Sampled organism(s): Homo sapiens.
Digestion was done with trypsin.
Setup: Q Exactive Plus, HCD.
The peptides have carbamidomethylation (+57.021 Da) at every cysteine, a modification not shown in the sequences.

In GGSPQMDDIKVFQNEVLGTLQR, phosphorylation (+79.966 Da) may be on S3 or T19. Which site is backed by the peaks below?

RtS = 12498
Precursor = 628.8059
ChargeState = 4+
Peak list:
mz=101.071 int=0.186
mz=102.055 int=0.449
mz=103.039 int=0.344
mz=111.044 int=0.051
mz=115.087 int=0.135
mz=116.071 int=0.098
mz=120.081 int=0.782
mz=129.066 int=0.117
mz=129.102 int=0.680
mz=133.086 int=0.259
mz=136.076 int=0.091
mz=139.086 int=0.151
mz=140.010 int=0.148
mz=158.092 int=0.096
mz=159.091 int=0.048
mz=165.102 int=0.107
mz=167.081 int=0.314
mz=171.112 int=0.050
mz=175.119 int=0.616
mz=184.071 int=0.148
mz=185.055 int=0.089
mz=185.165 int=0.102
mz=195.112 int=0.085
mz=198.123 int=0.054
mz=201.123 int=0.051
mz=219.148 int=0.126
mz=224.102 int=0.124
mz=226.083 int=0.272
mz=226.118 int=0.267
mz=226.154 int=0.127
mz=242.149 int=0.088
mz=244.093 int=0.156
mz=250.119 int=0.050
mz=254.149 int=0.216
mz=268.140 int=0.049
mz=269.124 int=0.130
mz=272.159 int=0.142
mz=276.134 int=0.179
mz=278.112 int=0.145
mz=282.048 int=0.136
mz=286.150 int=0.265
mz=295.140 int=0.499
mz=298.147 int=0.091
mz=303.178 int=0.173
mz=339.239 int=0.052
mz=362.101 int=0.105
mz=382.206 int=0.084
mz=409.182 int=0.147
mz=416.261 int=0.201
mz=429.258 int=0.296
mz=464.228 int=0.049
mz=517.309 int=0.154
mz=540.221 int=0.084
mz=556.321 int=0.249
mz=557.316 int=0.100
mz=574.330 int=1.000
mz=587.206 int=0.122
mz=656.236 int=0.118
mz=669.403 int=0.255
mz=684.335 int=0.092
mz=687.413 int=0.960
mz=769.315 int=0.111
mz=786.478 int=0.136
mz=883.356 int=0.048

The fragment evidence, y4+ at 517.309, y5+ at 574.330 and y6+ at 687.413, agrees with S3 but not with T19. The modification is on S3: GGS[+79.9663]PQMDDIKVFQNEVLGTLQR.

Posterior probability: 99%
Labelled peaks: {"y1+": 175.12, "y2+": 303.18, "y3+": 416.26, "y4+": 517.31, "y5+": 574.33, "y6+": 687.41, "y7+": 786.48, "b3+": 282.05, "y1-NH3+": 158.09, "y2-NH3+": 286.15, "y5-H2O+": 556.32, "y6-H2O+": 669.40, "b3-H3PO4+": 184.07, "b5-H3PO4+": 409.18, "b6-H3PO4+": 540.22, "b9-H3PO4+": 883.36, "int LG": 171.11, "int PQ-CO": 198.12, "int NE-H2O": 226.08, "int PQ": 226.12, "int LQ": 242.15, "int NE": 244.09, "int LGT-H2O": 254.15, "int LGT": 272.16, "int FQ": 276.13, "int MDD": 362.10, "immonium Q": 101.07, "immonium E": 102.06, "immonium F": 120.08}